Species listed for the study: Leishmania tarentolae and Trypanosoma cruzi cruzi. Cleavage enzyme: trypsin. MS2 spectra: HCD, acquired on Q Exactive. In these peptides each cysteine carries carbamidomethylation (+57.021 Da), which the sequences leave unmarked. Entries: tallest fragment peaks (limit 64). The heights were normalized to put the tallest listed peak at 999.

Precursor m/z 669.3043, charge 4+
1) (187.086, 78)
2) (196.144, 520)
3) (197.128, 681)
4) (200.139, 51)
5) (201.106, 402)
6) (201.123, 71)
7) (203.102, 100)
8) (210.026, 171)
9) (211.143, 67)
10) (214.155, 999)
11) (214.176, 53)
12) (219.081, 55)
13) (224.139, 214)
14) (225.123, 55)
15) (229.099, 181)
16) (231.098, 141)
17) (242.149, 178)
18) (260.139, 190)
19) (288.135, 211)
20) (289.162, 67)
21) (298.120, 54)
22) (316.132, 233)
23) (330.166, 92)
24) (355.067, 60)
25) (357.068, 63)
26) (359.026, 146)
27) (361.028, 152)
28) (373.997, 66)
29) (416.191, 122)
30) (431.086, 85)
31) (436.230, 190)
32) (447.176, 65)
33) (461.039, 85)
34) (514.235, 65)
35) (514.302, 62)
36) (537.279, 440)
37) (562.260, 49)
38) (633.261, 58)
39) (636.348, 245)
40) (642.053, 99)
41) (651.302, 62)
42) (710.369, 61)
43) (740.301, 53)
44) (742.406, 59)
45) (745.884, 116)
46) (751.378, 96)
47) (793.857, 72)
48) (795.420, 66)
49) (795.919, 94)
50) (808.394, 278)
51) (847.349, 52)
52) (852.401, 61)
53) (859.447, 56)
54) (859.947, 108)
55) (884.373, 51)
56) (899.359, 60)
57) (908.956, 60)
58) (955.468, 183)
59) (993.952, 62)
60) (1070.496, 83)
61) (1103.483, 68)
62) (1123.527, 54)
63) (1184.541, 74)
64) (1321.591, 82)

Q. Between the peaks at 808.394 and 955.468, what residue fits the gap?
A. For a gap of 147.074, the match is phenylalanine (F), with residue mass 147.068.

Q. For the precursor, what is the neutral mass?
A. 2673.188 Da = 4 × (m/z − 1.00728).

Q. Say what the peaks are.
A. {"y2": 289.162, "y3": 436.230, "y4": 537.279, "y5": 636.348, "y6": 751.378, "y7": 808.394, "y8": 955.468, "y9": 1070.496, "y10": 1184.541, "y11": 1321.591, "y13++": 793.857, "y16++": 993.952, "b2": 242.149, "y4-H2O++": 260.139, "b2-H2O": 224.139, "b2-NH3": 225.123, "a2": 214.155, "internal PMS-H2O": 298.120, "internal PMS": 316.132, "internal PMSM": 447.176}

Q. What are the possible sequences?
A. QIPMSMWVDHQHNDFGDVTFNR [99%]

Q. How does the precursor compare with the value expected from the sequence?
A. By calculation the m/z is 669.3036, which means an error of +1.1 ppm.

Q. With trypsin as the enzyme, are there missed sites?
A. None present.

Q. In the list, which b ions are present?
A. b2.